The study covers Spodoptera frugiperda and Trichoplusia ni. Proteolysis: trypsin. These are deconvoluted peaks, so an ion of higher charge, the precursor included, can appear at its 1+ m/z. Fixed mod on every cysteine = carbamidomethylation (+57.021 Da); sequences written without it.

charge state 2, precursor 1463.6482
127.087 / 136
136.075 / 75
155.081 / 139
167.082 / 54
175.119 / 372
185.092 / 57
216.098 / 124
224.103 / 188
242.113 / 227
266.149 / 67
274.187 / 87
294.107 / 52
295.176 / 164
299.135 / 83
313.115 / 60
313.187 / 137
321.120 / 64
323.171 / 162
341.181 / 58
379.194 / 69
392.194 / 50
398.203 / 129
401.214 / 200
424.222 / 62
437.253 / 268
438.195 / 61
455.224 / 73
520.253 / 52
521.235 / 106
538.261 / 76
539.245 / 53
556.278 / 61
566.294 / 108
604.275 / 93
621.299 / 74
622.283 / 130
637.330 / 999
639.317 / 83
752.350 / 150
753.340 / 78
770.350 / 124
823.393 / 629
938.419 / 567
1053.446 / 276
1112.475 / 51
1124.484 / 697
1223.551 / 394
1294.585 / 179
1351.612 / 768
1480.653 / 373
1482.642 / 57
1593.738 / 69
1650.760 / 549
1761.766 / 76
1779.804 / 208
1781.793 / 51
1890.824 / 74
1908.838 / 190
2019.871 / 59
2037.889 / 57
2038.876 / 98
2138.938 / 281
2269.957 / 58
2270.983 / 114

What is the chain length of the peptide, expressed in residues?
Peptide length = 28 residues.

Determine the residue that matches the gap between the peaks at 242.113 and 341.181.
Here the gap is 99.068, a match for valine (V) with its residue mass of 99.068.

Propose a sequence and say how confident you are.
GPSVNTTMTEEEGLEGAVADDADAEYVR
Probability: 0.99

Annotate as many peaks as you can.
127.087 → a2
136.075 → immonium Y
155.081 → b2
167.082 → internal-PS-H2O
175.119 → y1
185.092 → internal-PS
216.098 → internal-NT
224.103 → b3-H2O
242.113 → b3
274.187 → y2
313.187 → a4
323.171 → b4-H2O
341.181 → b4
398.203 → internal-PSVN
437.253 → y3
438.195 → b5-NH3
455.224 → b5
538.261 → b6-H2O
539.245 → b6-NH3
566.294 → y4
637.330 → y5
752.350 → y6
770.350 → b8-H2O
823.393 → y7
938.419 → y8
1053.446 → y9
1124.484 → y10
1223.551 → y11
1294.585 → y12
1351.612 → y13
1480.653 → y14
1593.738 → y15
1650.760 → y16
1779.804 → y17
1890.824 → y18-H2O
1908.838 → y18
2019.871 → y19-H2O
2037.889 → y19
2038.876 → y19 iso1
2138.938 → y20
2269.957 → y21

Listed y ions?
y1, y2, y3, y4, y5, y6, y7, y8, y9, y10, y11, y12, y13, y14, y15, y16, y17, y18, y19, y20 and y21.

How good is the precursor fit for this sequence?
Error -0.1 ppm vs. calculated m/z 1463.6484.

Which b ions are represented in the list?
b2, b3, b4 and b5.